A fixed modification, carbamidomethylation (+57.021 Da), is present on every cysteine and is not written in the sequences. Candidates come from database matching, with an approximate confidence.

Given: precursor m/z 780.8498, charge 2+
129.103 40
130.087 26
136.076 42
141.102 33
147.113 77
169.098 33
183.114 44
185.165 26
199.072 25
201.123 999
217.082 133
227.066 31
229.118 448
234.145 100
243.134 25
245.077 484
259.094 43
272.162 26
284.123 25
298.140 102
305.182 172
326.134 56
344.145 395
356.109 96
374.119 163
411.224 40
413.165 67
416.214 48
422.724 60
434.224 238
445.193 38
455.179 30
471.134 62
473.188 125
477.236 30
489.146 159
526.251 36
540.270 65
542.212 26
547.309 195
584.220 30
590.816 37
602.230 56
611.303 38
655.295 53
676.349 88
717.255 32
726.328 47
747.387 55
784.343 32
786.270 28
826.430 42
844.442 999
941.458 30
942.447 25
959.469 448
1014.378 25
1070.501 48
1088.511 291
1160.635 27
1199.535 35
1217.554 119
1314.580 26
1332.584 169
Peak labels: 147.113 (y1); 234.145 (y2); 305.182 (y3); 434.224 (y4); 547.309 (y5); 676.349 (y6); 747.387 (y7); 844.442 (y8); 422.724 (y8 2+); 959.469 (y9); 1088.511 (y10); 1217.554 (y11); 1332.584 (y12); 229.118 (b2); 344.145 (b3); 473.188 (b4); 602.230 (b5); 717.255 (b6); 129.103 (y1-H2O); 130.087 (y1-NH3); 416.214 (y4-H2O); 826.430 (y8-H2O); 941.458 (y9-H2O); 942.447 (y9-NH3); 1070.501 (y10-H2O); 1199.535 (y11-H2O); 1314.580 (y12-H2O); 326.134 (b3-H2O); 455.179 (b4-H2O); 584.220 (b5-H2O); 201.123 (a2); 445.193 (a4); 141.102 (PA-CO internal); 169.098 (PA internal); 217.082 (DE-CO internal); 227.066 (DE-H2O internal); 243.134 (EI internal); 245.077 (DE internal); 259.094 (EE internal); 284.123 (DPA internal); 298.140 (PAE internal); 356.109 (DEE-H2O internal); 374.119 (DEE internal); 411.224 (PAEI internal); 413.165 (EDPA internal); 489.146 (DEED internal); 540.270 (PAEIE internal); 611.303 (PAEIEA internal)
Possible sequences:
  DLDEEDPAEIEASK 99%
Modified residues: none
Formula: C64H101N15O30
Monoisotopic mass: 1559.6839 Da
Species: Burkholderia thailandensis
Residues whose order the peaks leave open: D1-L2

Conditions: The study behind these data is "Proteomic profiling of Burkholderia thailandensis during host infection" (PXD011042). Species listed for the study: Homo sapiens and Burkholderia thailandensis. Experimental condition: extract: total lysate (input); fraction: gel band 9. Proteins were digested with trypsin. The data come from Q Exactive.